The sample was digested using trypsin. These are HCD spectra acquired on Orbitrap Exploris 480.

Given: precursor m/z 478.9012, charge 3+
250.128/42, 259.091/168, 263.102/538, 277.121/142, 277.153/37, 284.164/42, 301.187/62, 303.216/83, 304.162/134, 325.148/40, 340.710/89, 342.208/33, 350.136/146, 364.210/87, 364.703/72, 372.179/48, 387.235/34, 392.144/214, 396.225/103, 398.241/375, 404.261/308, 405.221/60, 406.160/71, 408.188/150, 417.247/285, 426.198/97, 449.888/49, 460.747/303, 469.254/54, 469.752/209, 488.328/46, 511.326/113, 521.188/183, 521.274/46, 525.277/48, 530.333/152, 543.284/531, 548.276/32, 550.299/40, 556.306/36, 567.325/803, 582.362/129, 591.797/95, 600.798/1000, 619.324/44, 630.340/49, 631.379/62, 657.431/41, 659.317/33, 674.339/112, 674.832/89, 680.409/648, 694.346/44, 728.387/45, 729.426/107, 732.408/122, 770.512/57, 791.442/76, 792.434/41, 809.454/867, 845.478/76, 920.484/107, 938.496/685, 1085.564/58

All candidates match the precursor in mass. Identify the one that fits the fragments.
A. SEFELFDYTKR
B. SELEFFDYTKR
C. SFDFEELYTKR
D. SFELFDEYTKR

SFDFEELYTKR, option C. Matched b and y ions by option: 5 for A, 5 for B, 14 for C and 6 for D.

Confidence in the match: secure
Fragment matches: internal-EE 259.091 | internal-FD 263.102 | internal-FE 277.121 | internal-LY 277.153 | y4²⁺ 284.164 | y2 303.216 | y5²⁺ 340.710 | b3 350.136 | internal-EEL 372.179 | y3-NH3 387.235 | internal-DFE 392.144 | y6-H2O²⁺ 396.225 | y3 404.261 | internal-FEE 406.160 | y7-H2O²⁺ 460.747 | y7²⁺ 469.752 | internal-DFEE 521.188 | y8²⁺ 543.284 | y4-NH3 550.299 | y4 567.325 | y9-H2O²⁺ 591.797 | y9²⁺ 600.798 | y10²⁺ 674.339 | y5 680.409 | y6-H2O 791.442 | y6-NH3 792.434 | y6 809.454 | y7-H2O 920.484 | y7 938.496 | y8 1085.564